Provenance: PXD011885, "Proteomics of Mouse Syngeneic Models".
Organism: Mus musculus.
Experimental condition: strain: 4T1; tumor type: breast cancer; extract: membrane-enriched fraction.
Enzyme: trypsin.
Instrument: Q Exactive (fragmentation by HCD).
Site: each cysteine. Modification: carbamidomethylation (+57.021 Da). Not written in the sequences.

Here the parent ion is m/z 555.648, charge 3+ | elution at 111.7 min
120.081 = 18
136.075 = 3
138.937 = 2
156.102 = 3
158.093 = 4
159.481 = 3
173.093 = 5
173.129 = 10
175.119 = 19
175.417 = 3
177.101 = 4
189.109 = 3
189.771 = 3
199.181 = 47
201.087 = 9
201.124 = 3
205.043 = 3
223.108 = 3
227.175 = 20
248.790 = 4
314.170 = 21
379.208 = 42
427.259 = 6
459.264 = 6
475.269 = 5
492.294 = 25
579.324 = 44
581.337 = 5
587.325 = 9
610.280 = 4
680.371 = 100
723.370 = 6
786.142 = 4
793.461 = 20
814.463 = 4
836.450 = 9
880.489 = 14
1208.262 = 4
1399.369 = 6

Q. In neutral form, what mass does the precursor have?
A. The neutral mass is 1663.922 Da, from (m/z − 1.00728) × 3.

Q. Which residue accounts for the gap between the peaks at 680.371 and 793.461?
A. The step is 113.090; leucine or isoleucine (L/I) has residue mass 113.084 and matches it.

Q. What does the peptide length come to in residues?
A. 16 residues in total.

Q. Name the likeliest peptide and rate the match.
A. LIAELGSTSITSLGFR, 99%

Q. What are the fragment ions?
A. [(680.37, "y6"), (199.18, "a2"), (579.32, "y5"), (379.21, "y3"), (492.29, "y4"), (314.17, "int(IAE)"), (227.18, "b2"), (793.46, "y7"), (175.12, "y1"), (120.08, "imm F"), (880.49, "y8"), (173.13, "int(SI-CO)"), (201.09, "int(AE)"), (427.26, "b4"), (475.27, "y4-NH3"), (173.09, "int(AE-CO)"), (158.09, "y1-NH3"), (201.12, "int(SI)")]